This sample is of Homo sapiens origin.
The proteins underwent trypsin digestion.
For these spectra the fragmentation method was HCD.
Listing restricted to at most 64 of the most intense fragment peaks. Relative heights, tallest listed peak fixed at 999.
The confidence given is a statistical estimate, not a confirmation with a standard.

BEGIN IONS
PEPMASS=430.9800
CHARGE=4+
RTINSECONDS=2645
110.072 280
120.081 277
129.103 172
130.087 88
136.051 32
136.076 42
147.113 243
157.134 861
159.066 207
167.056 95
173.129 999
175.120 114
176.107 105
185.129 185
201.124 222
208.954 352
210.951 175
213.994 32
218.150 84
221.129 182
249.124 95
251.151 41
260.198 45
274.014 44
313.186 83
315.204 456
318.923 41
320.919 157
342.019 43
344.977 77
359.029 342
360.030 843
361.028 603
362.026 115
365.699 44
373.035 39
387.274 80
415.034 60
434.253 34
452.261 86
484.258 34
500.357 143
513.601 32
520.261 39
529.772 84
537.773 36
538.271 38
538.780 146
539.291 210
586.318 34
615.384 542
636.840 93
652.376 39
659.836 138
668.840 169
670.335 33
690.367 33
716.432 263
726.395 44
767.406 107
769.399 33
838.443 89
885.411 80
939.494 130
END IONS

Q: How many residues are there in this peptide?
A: It has 16 residues.

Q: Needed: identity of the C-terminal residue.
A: Residue: lysine (K).

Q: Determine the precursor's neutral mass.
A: Applying (m/z − 1.00728) × 4 yields 1719.891 Da.

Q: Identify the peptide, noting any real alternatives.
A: ALSLM[+15.9949]LHTADISHPAK 0.90

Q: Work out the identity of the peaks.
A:
immonium H: 110.072
y1-H2O: 129.103
y1-NH3: 130.087
y1: 147.113
a2: 157.134
b2: 185.129
y2-NH3: 201.124
y2: 218.150
y3: 315.204
y4-H2O: 434.253
y4: 452.261
y10-H2O++: 529.772
y10++: 538.780
y5: 539.291
y11-H2O++: 586.318
y12-CH4SO++: 636.840
y6: 652.376
y12-H2O++: 659.836
y12++: 668.840
y7: 767.406
y8: 838.443
y9: 939.494

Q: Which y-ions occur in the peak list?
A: y1, y2, y3, y4, y5, y6, y7, y8, y9, y10 and y12.

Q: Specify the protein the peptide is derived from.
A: Dual specificity calcium/calmodulin-dependent 3',5'-cyclic nucleotide phosphodiesterase 1C (PDE1C, Q14123), residues 367 to 382.

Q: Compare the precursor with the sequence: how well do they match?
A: The theoretical m/z is 430.9817, which gives an error of -4.0 ppm.